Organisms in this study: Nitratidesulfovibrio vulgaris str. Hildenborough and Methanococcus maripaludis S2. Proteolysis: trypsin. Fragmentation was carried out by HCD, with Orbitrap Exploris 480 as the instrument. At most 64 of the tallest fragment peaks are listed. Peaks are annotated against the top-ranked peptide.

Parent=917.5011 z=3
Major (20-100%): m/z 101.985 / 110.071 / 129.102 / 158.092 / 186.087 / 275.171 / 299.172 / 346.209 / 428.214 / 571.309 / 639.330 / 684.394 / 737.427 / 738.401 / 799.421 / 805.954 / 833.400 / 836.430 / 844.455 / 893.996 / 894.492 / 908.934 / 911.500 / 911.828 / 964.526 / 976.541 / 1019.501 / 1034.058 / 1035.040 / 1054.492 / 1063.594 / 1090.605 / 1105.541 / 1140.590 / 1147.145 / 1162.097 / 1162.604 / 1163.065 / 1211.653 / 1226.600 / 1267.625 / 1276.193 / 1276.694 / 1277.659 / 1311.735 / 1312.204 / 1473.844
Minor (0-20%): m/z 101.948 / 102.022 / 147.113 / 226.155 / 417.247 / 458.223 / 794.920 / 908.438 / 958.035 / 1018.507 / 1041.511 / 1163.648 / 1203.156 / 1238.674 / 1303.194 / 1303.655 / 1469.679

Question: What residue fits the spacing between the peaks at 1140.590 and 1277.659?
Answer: The residue mass of histidine (H) is 137.059, which matches the gap of 137.069.

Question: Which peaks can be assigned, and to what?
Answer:
y1 147.11
y2 275.17
y3 346.21
y4 417.25
y8 836.43
y9 964.53
y10 1063.59
y14 1473.84
y14^2 737.43
y15^2 805.95
y18^2 976.54
y19^2 1034.06
y20^2 1090.61
y21^2 1147.15
y22^2 1211.65
y23^2 1276.19
b4 458.22
b5 571.31
b6 684.39
b7 799.42
b9 1041.51
b10 1140.59
b11 1277.66
b11^2 639.33
b14^2 794.92
b15^2 844.46
b16^2 894.00
b17^2 958.04
b22^2 1203.16
b23^2 1238.67
y1-18 129.10
y24-17^2 1303.19
p-18^3 911.50
p-17^3 911.83
Imm-H 110.07
b16^2 13C 894.49
y23^2 13C 1276.69

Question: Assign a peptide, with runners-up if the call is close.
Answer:
#1 KAEELLDQNVHPTIVVKGYQAAAQK [99%]

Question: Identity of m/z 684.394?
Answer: The ion observed at m/z 684.394 is b6. It represents the first 6 residues (KAEELL), charge 1+.

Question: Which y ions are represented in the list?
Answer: y1, y2, y3, y4, y8, y9, y10, y14, y15, y18, y19, y20, y21, y22 and y23.

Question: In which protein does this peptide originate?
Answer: Thermosome subunit (H0S71_04300, A0A7J9S155, Methanococcus maripaludis), residues 106 to 130 (not unique: other genes encoding it, 2).